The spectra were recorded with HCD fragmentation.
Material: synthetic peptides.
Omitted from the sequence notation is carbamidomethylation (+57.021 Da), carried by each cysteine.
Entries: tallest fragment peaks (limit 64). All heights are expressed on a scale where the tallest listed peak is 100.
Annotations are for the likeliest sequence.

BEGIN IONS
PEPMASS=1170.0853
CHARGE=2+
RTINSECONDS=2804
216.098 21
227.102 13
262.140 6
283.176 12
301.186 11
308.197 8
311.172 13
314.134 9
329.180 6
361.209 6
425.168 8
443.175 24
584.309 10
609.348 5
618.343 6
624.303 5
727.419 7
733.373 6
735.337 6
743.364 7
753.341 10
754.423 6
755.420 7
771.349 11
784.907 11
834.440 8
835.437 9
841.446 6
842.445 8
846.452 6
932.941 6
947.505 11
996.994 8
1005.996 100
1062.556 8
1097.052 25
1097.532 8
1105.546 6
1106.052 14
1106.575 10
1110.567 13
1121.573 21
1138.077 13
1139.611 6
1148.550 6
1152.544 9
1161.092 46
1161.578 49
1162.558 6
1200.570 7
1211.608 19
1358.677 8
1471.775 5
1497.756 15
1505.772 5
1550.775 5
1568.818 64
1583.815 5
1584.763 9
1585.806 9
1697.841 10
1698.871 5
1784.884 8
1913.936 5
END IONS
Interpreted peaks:
* 1006.00 = y_17(2+)
* 1568.82 = y_13
* 1161.58 = prec-NH3(2+)
* 1161.09 = prec-H2O(2+)
* 1097.05 = b_20(2+)
* 443.18 = int(PESE)
* 216.10 = b_3
* 1211.61 = y_10
* 1106.05 = y_19(2+)
* 1110.57 = y_9
* 311.17 = b_4-H2O
* 227.10 = int(PE)
* 947.51 = y_8
* 771.35 = b_8
* 784.91 = y_13(2+)
* 301.19 = a_4
* 753.34 = b_8-H2O
* 1697.84 = y_14
* 314.13 = int(PES)
* 1062.56 = y_18(2+)
* 996.99 = y_17-H2O(2+)
* 1097.53 = y_19-NH3(2+)
* 1358.68 = y_11
* 1784.88 = y_15
* 262.14 = y_2
* 733.37 = y_6
* 361.21 = y_3
* 846.45 = y_7
* 618.34 = y_5
* 329.18 = b_4
* 1913.94 = y_16
* 1471.78 = y_12
* 624.30 = b_7-H2O
Peptide candidates:
#1 AGSLPESEPLFTYTLDEKVDK (prob. 0.99)
Chemical formula: C105H163N23O37
Calculated mass: 2338.1580 Da
Bond coverage: 18 of 20
Residues whose order the peaks leave open: A1-G2, E17-K18